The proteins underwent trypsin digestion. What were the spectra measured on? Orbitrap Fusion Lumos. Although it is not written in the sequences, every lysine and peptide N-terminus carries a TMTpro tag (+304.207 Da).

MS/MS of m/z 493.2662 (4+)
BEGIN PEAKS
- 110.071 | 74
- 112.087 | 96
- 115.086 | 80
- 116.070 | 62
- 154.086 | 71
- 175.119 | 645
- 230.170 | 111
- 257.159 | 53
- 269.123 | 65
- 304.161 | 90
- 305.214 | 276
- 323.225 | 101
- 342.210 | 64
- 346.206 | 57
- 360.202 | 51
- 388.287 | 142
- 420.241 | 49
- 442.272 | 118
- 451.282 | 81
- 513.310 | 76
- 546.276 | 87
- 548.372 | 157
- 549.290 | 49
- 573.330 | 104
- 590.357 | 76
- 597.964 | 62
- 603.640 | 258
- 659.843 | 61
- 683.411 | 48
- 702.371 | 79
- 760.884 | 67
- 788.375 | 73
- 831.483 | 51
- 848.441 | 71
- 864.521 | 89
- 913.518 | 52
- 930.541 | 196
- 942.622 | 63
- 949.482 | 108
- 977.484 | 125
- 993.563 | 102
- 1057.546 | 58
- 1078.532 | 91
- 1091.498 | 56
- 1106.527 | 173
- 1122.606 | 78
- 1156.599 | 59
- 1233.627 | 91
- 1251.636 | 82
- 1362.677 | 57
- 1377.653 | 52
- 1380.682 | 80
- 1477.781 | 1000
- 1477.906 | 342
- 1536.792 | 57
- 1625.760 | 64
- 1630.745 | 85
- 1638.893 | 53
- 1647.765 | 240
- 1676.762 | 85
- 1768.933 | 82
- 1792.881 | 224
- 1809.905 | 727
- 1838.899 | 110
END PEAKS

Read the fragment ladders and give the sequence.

Since the precursor at m/z 493.2662 has charge 4+, its neutral mass is 1969.036 Da.

y ladder (C-terminus first), start = water + proton (19.018):
y1 175.119: +156.101 = R
y2 304.161: +129.042 = E
y4 864.521: +560.360 = a gap consistent with K(+304.21) + Q
y5 993.563: +129.042 = E
y6 1122.606: +129.043 = E
y8 1380.682: +258.076 = a gap consistent with E + E
y9 1536.792: +156.110 = R
Delta (MH+ - last y): 433.25 = E with the terminal +304.21

The b-ion series, read from the N-terminus, with a start of 1.007 (one proton):
b2 590.357: +589.350 = a gap consistent with E + R, or V + W, after taking off the terminal +304.21
b4 848.441: +258.084 = a gap consistent with E + E
b5 977.484: +129.043 = E
b6 1106.527: +129.043 = E

These singly charged ions give only part of the sequence: ER[gap 258.084]EE[gap 560.360]ER.

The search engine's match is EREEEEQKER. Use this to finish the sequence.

EE accounts for the 258.084 gap (calc. 258.085).
QK[TMTpro] accounts for the 560.360 gap (calc. 560.361).
The whole peptide comes to 1969.036 Da, against 1969.036 measured.

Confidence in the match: high, 99%
Peak assignments: 175.12: y1 | 304.16: y2 | 864.52: y4 | 993.56: y5 | 1122.61: y6 | 1380.68: y8 | 1536.79: y9 | 590.36: b2 | 360.20: b3++ | 848.44: b4 | 977.48: b5 | 1106.53: b6 | 1233.63: y7-H2O | 1362.68: y8-H2O | 573.33: b2-NH3 | 702.37: b3-NH3 | 1078.53: a6 | 112.09: imm R-NH3 | 305.21: cleaved tag